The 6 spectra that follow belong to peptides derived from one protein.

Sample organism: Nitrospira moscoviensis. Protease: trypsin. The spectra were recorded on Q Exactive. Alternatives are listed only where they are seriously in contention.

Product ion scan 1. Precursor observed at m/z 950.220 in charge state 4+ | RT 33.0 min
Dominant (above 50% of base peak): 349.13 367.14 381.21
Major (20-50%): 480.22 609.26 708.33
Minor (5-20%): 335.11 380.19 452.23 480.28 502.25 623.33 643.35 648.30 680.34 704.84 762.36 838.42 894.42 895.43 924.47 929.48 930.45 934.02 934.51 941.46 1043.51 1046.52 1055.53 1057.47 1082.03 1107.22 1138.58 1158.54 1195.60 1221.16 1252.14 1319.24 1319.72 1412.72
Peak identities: y3 +FSK (381.21); y4 +V (480.28); y5 +Y (643.35); y15++ (895.43); y18++ +SSK (1046.52); y19++ +A (1082.03); y20++ +L (1138.58); y21++ +N (1195.60); y22++ +L (1252.14); b3 +NDH (367.14); b4 +I (480.22); b5 +E (609.26); b6 +V (708.33); b7 +W (894.42); b8 +Y (1057.47); b9 +T (1158.54); b10++ +H (648.30); b11++ +L (704.84); b3-H2O (349.13); a4 (452.23); a6 (680.34); HIE internal (380.19)
First choice: NDHIEVWYTHLNLASSKDNWYRGAQGVYVFSK [high]

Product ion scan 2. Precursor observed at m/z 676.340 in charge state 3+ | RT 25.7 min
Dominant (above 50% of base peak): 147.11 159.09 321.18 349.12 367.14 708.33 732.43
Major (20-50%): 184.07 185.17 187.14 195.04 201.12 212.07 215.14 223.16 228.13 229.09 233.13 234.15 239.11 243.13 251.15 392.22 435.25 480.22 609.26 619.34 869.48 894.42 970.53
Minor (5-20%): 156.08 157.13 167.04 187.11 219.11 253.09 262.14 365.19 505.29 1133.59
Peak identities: y1 +K (147.11); y2 +S (234.15); y3 +S (321.18); y4 +A (392.22); y5 +L (505.29); y6 +N (619.34); y7 +L (732.43); y8 +H (869.48); y8++ (435.25); y9 +T (970.53); y10 +Y (1133.59); b3 +NDH (367.14); b3++ (184.07); b4 +I (480.22); b5 +E (609.26); b6 +V (708.33); b7 +W (894.42); b2-H2O (212.07); b3-H2O (349.12); IE-CO internal (215.14); HI-CO internal (223.16); LN internal (228.13); TH internal (239.11); IE internal (243.13); HI internal (251.15); DH internal (253.09); HLN internal (365.19); immonium W (159.09)
First choice: NDHIEVWYTHLNLASSK [high]

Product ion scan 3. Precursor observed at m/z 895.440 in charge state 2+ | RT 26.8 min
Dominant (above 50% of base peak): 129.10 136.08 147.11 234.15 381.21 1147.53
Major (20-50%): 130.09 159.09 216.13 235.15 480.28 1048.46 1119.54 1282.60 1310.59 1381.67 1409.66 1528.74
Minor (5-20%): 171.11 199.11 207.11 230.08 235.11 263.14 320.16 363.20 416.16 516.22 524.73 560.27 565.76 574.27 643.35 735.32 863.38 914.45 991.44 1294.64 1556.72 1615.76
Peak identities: y1 +K (147.11); y2 +S (234.15); y3 +F (381.21); y4 +V (480.28); y5 +Y (643.35); b2 +DN (230.08); b3 +W (416.16); b5 +YR (735.32); b7 +GA (863.38); b8 +Q (991.44); b9 +G (1048.46); b9++ (524.73); b10 +V (1147.53); b10++ (574.27); b11 +Y (1310.59); b12 +V (1409.66); b13 +F (1556.72); y1-H2O (129.10); y1-NH3 (130.09); y2-H2O (216.13); y3-H2O (363.20); b9-NH3++ (516.22); a10 (1119.54); a11 (1282.60); a12 (1381.67); a13 (1528.74); FS-CO internal (207.11); FS internal (235.11); VY-CO internal (235.15); VY internal (263.14); GVY internal (320.16); immonium Y (136.08); immonium W (159.09)
First choice: DNWYRGAQGVYVFSK [high]

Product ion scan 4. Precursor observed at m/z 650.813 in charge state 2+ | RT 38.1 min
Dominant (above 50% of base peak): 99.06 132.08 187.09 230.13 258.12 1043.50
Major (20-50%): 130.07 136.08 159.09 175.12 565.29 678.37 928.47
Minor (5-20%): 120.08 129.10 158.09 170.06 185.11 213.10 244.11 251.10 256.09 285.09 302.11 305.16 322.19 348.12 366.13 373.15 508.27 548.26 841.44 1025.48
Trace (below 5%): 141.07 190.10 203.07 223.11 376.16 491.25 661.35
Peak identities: y1 +R (175.12); y2 +F (322.19); y3 +W (508.27); y4 +G (565.29); y5 +L (678.37); y6 +Y (841.44); y7 +S (928.47); y8 +D (1043.50); b2 +AW (258.12); b3 +D (373.15); y1-NH3 (158.09); y2-NH3 (305.16); y4-NH3 (548.26); y5-NH3 (661.35); y8-H2O (1025.48); a2 (230.13); DS internal (203.07); SY-CO internal (223.11); GW internal (244.11); SY internal (251.10); WD internal (302.11); DSY-H2O internal (348.12); DSY internal (366.13); immonium F (120.08); immonium Y (136.08); immonium W (159.09)
First choice: AWDSYLGWFR [high]

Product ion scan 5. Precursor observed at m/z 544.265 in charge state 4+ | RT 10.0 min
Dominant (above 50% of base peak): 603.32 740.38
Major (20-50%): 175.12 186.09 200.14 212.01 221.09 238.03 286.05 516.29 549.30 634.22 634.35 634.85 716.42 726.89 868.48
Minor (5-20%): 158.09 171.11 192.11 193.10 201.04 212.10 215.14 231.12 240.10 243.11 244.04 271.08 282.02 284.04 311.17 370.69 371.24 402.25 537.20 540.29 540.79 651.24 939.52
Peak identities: y1 +R (175.12); y3 +QV (402.25); y4 +N (516.29); y5 +S (603.32); y6 +H (740.38); y6++ (370.69); y7 +K (868.48); y8 +A (939.52); y10++ +GT (549.30); y12++ +GL (634.35); y14++ +GQ (726.89); b2 +YG (221.09); b5 +SND (537.20); b6 +N (651.24); y1-NH3 (158.09); y10-H2O++ (540.29); y10-NH3++ (540.79); b6-NH3 (634.22); a2 (193.10); GL internal (171.11); NA internal (186.09); AK internal (200.14); NQ internal (243.11); y12++ M+1 (634.85)
First choice: YGSNDNAGQGLGTAKHSNQVR [high]

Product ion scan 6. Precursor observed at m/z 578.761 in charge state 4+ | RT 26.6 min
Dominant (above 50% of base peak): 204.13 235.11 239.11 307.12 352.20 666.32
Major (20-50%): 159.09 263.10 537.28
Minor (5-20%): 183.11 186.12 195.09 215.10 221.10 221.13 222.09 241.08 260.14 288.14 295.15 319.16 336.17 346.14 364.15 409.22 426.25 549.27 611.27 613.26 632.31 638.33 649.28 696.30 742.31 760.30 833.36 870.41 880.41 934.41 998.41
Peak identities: y2 +GK (204.13); y3 +D (319.16); y5 +FM[Oxidation] (613.26); y6 +M[Oxidation] (760.30); y8 +TH (998.41); b2 +TH (239.11); b3 +I (352.20); b4 +G (409.22); b5 +Q (537.28); b6 +E (666.32); b8 +VD (880.41); y2-H2O (186.12); y5-CH4SO (549.27); y6-CH4SO (696.30); y7-CH4SO (833.36); y8-CH4SO (934.41); b2-H2O (221.10); b5-H2O++ (260.14); a6 (638.33); VD internal (215.10); DF-CO internal (235.11); DF internal (263.10); TW internal (288.14); DFT-H2O internal (346.14); DFT internal (364.15); immonium W (159.09)
First choice: THIGQEVDFTWTHM[Oxidation]FM[Oxidation]DGK [high]

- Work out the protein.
  Alginate export domain-containing protein (NITMOv2_4425, A0A0K2GIM6).

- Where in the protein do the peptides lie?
  AWDSYLGWFR (253-262), YGSNDNAGQGLGTAKHSNQVR (323-343), NDHIEVWYTHLNLASSK (476-492), NDHIEVWYTHLNLASSKDNWYRGAQGVYVFSK (476-507), DNWYRGAQGVYVFSK (493-507), THIGQEVDFTWTHMFMDGK (513-531).

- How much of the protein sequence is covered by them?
  Sequence coverage is 14% (82 of 568 residues).